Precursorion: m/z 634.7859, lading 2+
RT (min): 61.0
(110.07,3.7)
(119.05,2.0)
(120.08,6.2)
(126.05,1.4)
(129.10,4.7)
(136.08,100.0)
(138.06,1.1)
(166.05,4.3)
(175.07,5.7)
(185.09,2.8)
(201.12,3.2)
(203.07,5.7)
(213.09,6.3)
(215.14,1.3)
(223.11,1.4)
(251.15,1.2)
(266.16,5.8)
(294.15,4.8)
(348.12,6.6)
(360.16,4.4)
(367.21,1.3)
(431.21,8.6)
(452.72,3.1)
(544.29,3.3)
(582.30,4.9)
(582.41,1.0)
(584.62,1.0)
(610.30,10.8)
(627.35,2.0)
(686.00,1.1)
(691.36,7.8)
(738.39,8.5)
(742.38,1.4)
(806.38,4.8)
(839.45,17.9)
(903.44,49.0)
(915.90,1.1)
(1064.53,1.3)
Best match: DSYPDFLHKM(+15.99), probability 0.99
Modified residues: oxidation on M10; Elemental formula: C57H81N13O18S; Calculated mass: 1267.5543 Da; Explained intensity: 89%; Bonds covered: 8 of 9; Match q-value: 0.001; Source protein: Zinc finger protein 644 (ZNF644, Q9H582); Protein positions: 827-836; Organism: Homo sapiens; Precursor neutral mass: 1267.557 Da; Order not shown by the fragments: D1-S2
Interpreted peaks: 166.05 is y1, 294.15 is y2, 431.21 is y3, 544.29 is y4, 691.36 is y5, 806.38 is y6, 903.44 is y7, 203.07 is b2, 367.21 is y3-CH4SO, 839.45 is y7-CH4SO, 348.12 is b3-H2O, 175.07 is a2, 185.09 is internal-PD-CO, 213.09 is internal-PD, 251.15 is internal-LH, 266.16 is internal-HK, 360.16 is internal-PDF, 610.30 is internal-PDFLH, 738.39 is internal-PDFLHK, 110.07 is imm(H), 120.08 is imm(F), 136.08 is imm(Y)

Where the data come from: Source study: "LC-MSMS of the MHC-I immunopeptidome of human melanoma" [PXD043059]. Sample from Homo sapiens. Recorded for this sample: extract: MHC class I immunoprecipitated peptides. Prep note: protease digestion skipped. Measurements were performed with orbitrap as the instrument.